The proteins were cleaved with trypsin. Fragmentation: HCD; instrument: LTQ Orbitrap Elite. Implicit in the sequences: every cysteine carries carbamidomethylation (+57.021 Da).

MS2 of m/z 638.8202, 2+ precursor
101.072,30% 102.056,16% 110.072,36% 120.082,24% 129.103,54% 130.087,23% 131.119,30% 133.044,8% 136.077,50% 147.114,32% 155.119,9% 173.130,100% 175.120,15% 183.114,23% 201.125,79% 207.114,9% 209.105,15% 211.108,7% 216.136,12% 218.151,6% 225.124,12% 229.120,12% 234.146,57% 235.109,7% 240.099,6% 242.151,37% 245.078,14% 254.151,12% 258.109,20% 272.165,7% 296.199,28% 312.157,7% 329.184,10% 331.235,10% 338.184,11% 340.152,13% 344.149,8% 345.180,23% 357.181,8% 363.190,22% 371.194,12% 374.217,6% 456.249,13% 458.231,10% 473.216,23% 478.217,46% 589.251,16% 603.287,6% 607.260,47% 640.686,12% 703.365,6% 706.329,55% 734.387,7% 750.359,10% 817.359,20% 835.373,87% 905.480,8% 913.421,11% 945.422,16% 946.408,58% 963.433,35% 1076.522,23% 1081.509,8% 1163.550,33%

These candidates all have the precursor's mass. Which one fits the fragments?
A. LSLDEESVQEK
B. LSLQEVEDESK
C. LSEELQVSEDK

(B)
Per candidate, the matched b and y ions number 5 for A, 11 for B and 5 for C.

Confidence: very strong
Assigned peaks:
y1	147.114
y2	234.146
y3	363.190
y4	478.217
y5	607.260
y6	706.329
y7	835.373
y8	963.433
y9	1076.522
y10	1163.550
b2	201.125
y1-H2O	129.103
y1-NH3	130.087
y2-H2O	216.136
y3-H2O	345.180
y5-H2O	589.251
y7-H2O	817.359
y8-H2O	945.422
y8-NH3	946.408
y8-H2O++	473.216
b2-H2O	183.114
b3-H2O	296.199
a2	173.130
internal EV-H2O	211.108
internal EV	229.120
internal QE-H2O	240.099
internal LQ	242.151
internal ED	245.078
internal QE	258.109
internal SLQ	329.184
internal VED	344.149
internal QEV	357.181
internal LQE	371.194
internal SLQE	458.231
Q immonium	101.072
E immonium	102.056
Apparently also in the isolation window: VNSAVVTCPAYFNDAQR (3+, m/z 637.98): y1 175.120, y3 374.217, y5 603.287, y6 750.359, y7 913.421, y9 1081.509